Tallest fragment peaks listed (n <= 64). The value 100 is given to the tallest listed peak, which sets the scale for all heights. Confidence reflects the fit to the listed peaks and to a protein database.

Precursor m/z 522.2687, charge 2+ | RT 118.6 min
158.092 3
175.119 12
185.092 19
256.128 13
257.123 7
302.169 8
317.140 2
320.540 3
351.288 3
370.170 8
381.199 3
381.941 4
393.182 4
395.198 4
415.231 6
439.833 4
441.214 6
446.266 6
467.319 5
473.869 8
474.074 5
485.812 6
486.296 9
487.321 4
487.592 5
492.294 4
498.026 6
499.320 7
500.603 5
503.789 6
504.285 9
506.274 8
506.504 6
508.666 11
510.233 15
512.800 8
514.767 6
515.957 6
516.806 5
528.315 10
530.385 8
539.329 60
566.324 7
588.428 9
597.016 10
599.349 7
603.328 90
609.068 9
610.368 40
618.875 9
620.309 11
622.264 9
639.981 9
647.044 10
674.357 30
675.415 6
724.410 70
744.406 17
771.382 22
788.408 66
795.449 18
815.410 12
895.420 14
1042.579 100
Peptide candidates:
  [+42.0106]-AAANAPIAM[+15.9949]R (confidence 99%)
Elemental formula: C43H74N14O14S; Calculated mass: 1042.5230 Da; Precursor error: -0.1 ppm; Precursor neutral mass: 1042.523 Da; Order not fixed by the main ion series: A1-A2, I7-M9
What each peak is: 158.092 (y_1-NH3) | 175.119 (y_1) | 185.092 (b_2) | 256.128 (b_3) | 257.123 (internal AAN) | 302.169 (y_5++) | 370.170 (b_4) | 441.214 (b_5) | 506.274 (y_4) | 539.329 (y_5-CH4SO) | 603.328 (y_5) | 610.368 (y_6-CH4SO) | 674.357 (y_6) | 724.410 (y_7-CH4SO) | 771.382 (y_7-NH3) | 788.408 (y_7) | 795.449 (y_8-CH4SO)

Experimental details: The sample derives from Physcomitrium patens. The peptides result from digestion with trypsin. Analysis was carried out on LTQ Orbitrap Velos.